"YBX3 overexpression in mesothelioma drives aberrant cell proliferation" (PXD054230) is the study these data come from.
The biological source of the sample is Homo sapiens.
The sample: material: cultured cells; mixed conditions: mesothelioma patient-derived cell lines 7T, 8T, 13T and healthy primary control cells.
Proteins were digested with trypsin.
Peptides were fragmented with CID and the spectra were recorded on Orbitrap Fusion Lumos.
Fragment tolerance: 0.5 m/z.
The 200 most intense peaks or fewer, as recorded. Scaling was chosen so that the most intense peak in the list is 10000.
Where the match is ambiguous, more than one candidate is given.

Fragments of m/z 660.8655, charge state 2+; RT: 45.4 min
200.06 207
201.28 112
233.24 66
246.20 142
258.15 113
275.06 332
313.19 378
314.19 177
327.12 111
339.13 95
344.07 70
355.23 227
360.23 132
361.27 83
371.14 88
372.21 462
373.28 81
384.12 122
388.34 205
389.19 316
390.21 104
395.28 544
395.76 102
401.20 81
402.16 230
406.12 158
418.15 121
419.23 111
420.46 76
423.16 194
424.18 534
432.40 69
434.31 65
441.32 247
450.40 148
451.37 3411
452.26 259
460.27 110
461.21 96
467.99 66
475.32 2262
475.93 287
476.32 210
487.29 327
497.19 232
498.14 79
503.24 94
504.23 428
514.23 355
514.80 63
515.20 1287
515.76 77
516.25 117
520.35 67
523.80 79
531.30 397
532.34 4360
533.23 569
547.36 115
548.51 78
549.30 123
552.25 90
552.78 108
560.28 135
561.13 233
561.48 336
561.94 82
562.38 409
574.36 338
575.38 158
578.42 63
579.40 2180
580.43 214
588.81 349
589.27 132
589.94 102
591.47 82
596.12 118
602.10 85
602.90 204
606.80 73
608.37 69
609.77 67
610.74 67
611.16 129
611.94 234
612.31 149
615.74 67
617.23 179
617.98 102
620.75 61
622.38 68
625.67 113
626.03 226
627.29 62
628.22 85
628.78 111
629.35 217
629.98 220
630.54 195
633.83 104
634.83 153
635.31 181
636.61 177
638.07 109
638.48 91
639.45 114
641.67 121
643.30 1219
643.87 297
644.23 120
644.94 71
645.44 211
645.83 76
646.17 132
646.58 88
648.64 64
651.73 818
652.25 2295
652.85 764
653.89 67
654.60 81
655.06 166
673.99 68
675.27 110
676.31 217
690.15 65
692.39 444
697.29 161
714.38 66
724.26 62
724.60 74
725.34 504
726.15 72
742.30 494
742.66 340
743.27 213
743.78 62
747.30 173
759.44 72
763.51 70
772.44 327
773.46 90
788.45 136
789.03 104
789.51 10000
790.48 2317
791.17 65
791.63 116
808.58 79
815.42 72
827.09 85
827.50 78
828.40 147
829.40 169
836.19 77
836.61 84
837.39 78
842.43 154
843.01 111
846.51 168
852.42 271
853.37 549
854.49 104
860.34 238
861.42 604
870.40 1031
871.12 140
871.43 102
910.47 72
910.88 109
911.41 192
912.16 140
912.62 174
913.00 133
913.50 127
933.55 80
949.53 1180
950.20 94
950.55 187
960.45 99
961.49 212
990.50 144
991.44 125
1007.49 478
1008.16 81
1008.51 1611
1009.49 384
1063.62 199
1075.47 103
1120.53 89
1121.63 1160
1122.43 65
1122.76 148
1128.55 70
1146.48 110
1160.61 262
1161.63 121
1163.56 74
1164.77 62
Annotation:
451.37	y1 +K(tmtpro)
579.40	y2 +Q
692.39	y3 +I
789.51	y4 +P
395.28	y4++
949.53	y5 +C(cam)
475.32	y5++
588.81	y7++ +IN
372.21	b4
629.35	b6 +C(cam)P
742.30	b7 +I
870.40	b8 +Q
562.38	y2-NH3
772.44	y4-NH3
355.23	b4-NH3
514.23	b5-H2O
515.20	b5-NH3
725.34	b7-NH3
852.42	b8-H2O
853.37	b8-NH3
504.23	a5
532.34	y6++ or b5
651.73	prec-H2O++
373.28	b4 iso1
452.26	y1 iso1
580.43	y2 iso1
726.15	b7-NH3 iso1
773.46	y4-NH3 iso1
790.48	y4 iso1
854.49	b8-NH3 iso1
Match: SGINC(cam)PIQK(tmtpro) [99%]
Mods: carbamidomethylation on C5 and a TMTpro tag on K9
Formula: C50[13C]7H98N14[15N]2O17S
Theoretical neutral mass: 1319.7192 Da
Matched intensity: 53%
Bond coverage: 6 of 8
Source protein: NPC intracellular cholesterol transporter 2 (NPC2, P61916)
Precursor neutral mass: 1319.716 Da